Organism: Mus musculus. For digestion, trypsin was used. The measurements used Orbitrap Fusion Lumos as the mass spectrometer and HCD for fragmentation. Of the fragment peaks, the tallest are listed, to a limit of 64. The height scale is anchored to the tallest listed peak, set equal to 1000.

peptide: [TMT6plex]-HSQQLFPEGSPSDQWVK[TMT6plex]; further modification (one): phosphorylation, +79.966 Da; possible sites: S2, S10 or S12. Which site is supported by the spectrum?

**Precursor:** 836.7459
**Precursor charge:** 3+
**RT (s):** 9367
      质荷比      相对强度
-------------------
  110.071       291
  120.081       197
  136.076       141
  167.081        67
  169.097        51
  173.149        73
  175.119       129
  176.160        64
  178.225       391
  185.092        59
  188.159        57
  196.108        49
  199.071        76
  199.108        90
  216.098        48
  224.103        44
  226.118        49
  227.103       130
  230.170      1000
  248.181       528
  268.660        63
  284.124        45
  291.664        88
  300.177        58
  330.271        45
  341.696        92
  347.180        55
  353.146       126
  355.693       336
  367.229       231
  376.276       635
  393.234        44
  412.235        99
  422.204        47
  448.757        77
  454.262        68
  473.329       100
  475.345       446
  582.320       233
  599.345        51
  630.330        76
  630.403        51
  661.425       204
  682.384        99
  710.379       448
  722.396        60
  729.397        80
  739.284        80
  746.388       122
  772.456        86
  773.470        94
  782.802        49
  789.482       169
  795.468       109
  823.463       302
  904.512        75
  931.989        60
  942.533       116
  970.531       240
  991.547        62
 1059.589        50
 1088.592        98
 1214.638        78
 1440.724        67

y6 at 991.547 and y7 at 1088.592 can be explained by S10 but not by S12. Looking at b4 2+ at 355.693, b4 at 710.379 and b5 at 823.463, the match is with S10, not with S2. Localized to S10: [TMT6plex]-HSQQLFPEGS[Phospho]PSDQWVK[TMT6plex].

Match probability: 99%
Fragment matches: Imm-H 110.071, Imm-F 120.081, int. PS-H2O 167.081, int. PS 185.092, int. PE-CO 199.108, int. SQ 216.098, int. PE 227.103, tag ion 230.170, int. PEG 284.124, b3 2+ 291.664, b4-NH3 2+ 347.180, b4 2+ 355.693, b1 367.229, y1 376.276, b5 2+ 412.235, b2 454.262, y2 475.345, b3 582.320, y3 661.425, a4 682.384, b4 710.379, y4-NH3 772.456, y4 789.482, a5 795.468, b5 823.463, y5 904.512, a6 942.533, b6 970.531, y6 991.547, y7 1088.592, y9-H3PO4 1214.638, y11-H3PO4 1440.724